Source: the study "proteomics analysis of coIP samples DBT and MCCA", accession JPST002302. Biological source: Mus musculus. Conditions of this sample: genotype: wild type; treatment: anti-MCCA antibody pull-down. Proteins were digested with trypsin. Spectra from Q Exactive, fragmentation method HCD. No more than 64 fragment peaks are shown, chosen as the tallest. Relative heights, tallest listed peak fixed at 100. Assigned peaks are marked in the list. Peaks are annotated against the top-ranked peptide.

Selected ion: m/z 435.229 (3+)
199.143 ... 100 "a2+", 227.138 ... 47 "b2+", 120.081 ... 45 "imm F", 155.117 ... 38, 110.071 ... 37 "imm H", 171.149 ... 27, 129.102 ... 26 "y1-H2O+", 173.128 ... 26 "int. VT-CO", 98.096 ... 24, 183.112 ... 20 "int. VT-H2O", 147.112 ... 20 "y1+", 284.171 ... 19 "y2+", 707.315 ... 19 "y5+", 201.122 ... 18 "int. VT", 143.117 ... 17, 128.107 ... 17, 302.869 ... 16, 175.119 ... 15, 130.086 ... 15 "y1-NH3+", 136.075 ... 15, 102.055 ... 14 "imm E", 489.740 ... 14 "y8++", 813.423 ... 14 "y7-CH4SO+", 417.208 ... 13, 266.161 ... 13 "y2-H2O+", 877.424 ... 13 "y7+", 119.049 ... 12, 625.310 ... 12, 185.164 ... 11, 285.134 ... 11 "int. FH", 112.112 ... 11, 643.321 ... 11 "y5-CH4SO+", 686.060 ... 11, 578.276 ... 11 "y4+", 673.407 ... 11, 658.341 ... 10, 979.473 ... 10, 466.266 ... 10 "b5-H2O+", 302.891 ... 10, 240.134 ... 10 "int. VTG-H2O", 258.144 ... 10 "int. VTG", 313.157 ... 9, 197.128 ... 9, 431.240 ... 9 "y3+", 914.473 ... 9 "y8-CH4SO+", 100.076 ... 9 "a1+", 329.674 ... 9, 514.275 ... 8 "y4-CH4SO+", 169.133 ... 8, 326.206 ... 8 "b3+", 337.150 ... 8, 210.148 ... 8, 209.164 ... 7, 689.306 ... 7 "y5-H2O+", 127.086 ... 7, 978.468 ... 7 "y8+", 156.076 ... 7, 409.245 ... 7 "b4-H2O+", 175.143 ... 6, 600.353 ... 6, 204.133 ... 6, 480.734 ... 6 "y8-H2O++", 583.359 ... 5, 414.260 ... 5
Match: [Delta:H(2)C(2)]-TVVTGIEM[Oxidation]FHK (prob. 0.60)